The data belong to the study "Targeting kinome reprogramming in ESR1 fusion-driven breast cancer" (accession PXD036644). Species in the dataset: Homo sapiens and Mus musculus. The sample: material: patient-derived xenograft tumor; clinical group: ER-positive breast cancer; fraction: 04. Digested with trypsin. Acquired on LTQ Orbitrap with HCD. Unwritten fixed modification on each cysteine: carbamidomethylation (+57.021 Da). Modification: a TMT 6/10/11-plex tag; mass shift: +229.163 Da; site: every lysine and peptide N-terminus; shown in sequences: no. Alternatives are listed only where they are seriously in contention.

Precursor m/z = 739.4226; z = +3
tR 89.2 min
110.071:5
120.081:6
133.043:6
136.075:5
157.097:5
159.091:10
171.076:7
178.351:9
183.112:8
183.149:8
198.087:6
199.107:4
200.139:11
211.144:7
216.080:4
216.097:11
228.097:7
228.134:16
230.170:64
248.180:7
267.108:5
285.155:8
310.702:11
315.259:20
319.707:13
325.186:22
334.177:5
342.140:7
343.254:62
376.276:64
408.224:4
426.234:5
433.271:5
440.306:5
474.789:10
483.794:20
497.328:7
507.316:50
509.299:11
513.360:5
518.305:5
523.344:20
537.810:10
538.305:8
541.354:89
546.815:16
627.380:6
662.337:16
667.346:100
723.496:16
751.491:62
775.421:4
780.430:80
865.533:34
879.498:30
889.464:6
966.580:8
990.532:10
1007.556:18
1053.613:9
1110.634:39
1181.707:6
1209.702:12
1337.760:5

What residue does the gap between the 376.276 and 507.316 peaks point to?
Gap of 131.040 observed, consistent with residue mass 131.040 for methionine (M).

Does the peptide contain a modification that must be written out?
None.

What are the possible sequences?
1) IPTPLNTSGVQVICMK [high]

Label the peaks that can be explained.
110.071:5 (none)
120.081:6 (none)
133.043:6 (imm C(cam))
136.075:5 (none)
157.097:5 (int GV)
159.091:10 (none)
171.076:7 (none)
178.351:9 (none)
183.112:8 (none)
183.149:8 (int PL-CO)
198.087:6 (int NT-H2O)
199.107:4 (int PT)
200.139:11 (int LN-CO)
211.144:7 (int PL)
216.080:4 (none)
216.097:11 (int NT)
228.097:7 (none)
228.134:16 (int LN)
230.170:64 (whole tag)
248.180:7 (none)
267.108:5 (none)
285.155:8 (int GVQ)
310.702:11 (none)
315.259:20 (a1)
319.707:13 (none)
325.186:22 (int PLN)
334.177:5 (y3²⁺)
342.140:7 (none)
343.254:62 (b1)
376.276:64 (y1)
408.224:4 (none)
426.234:5 (int TPLN)
433.271:5 (none)
440.306:5 (b2)
474.789:10 (none)
483.794:20 (none)
497.328:7 (none)
507.316:50 (y2)
509.299:11 (none)
513.360:5 (a3)
518.305:5 (none)
523.344:20 (b3-H2O)
537.810:10 (none)
538.305:8 (none)
541.354:89 (b3)
546.815:16 (none)
627.380:6 (none)
662.337:16 (none)
667.346:100 (y3)
723.496:16 (a5)
751.491:62 (b5)
775.421:4 (none)
780.430:80 (y4)
865.533:34 (b6)
879.498:30 (y5)
889.464:6 (none)
966.580:8 (b7)
990.532:10 (y6-NH3)
1007.556:18 (y6)
1053.613:9 (b8)
1110.634:39 (b9)
1181.707:6 (a10)
1209.702:12 (b10)
1337.760:5 (b11)